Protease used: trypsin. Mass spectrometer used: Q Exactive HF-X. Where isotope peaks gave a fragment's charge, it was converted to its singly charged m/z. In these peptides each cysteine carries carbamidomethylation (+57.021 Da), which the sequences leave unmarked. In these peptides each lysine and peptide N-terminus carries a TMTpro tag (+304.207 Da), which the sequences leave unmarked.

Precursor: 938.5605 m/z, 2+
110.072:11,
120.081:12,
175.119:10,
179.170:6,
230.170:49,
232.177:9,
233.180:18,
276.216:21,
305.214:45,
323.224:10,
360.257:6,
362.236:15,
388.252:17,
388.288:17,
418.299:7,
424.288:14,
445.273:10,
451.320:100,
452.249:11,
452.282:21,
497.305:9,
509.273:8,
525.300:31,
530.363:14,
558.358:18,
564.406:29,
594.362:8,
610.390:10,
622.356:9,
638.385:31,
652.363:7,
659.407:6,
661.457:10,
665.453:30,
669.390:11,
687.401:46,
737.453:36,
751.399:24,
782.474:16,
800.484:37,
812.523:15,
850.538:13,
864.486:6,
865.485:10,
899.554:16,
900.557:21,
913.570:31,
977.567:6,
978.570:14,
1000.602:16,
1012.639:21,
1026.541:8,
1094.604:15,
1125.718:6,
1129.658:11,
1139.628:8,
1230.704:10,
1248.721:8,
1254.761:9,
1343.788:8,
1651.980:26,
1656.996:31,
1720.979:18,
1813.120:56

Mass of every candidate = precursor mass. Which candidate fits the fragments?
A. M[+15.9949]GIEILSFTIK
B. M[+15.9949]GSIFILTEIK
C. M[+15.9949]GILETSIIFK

Answer: A
Matching b and y ions: 14 for A, 4 for B and 7 for C.

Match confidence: 99%
Identified fragments: 120.081 -> imm. F; 305.214 -> cleaved tag; 445.273 -> b2-CH4SO; 451.320 -> y1; 452.249 -> b1; 509.273 -> b2; 558.358 -> b3-CH4SO; 564.406 -> y2; 594.362 -> a3; 622.356 -> b3; 665.453 -> y3; 687.401 -> b4-CH4SO; 751.399 -> b4; 800.484 -> b5-CH4SO; 812.523 -> y4; 864.486 -> b5; 899.554 -> y5; 913.570 -> b6-CH4SO; 977.567 -> b6; 1000.602 -> b7-CH4SO; 1012.639 -> y6; 1125.718 -> y7; 1248.721 -> b9-CH4SO; 1254.761 -> y8